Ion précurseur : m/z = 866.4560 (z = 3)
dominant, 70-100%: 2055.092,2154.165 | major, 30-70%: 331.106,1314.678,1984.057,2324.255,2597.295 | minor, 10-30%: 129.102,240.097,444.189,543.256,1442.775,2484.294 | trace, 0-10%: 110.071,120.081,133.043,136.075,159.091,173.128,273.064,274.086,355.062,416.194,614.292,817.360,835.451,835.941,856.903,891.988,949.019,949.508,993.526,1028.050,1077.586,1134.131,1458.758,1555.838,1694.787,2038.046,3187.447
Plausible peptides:
- [Acetyl]-AC[Carbamidomethyl]GLVASNLNLKPGEC[Carbamidomethyl]LKVRGEVA	secure
PTMs: acetylation on the N-terminus, carbamidomethylation on C2 and carbamidomethylation on C16
Bonds covered: 12 of 23
Protein: Galectin-1 (Lgals1, P16045)
Position in protein: 2-25
Observed mass: 2596.346 Da
Explained peaks:
- immonium C(cam), 133.04
- b2, 274.09
- b3, 331.11
- a4, 416.19
- b4, 444.19
- b5, 543.26
- b6, 614.29
- y15^2+, 835.45
- y16^2+, 891.99
- y17^2+, 949.02
- y19^2+, 1028.05
- y20^2+, 1077.59
- y21^2+, 1134.13
- y12, 1314.68
- y13, 1442.78
- y14, 1555.84
- y18, 1984.06
- y19-NH3, 2038.05
- y19, 2055.09
- y20, 2154.17
- y22, 2324.26
- y23, 2484.29

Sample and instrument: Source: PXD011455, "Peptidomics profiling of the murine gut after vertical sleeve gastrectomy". Source species: Mus musculus. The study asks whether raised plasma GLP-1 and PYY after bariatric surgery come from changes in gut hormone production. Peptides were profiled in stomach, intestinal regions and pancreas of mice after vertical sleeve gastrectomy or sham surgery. The sample: extract: 80% acetonitrile supernatant, HLB solid phase extraction, reduced and alkylated peptides. Was there a digestion step? No, the peptides were measured without protease treatment. Spectra were acquired on Q Exactive.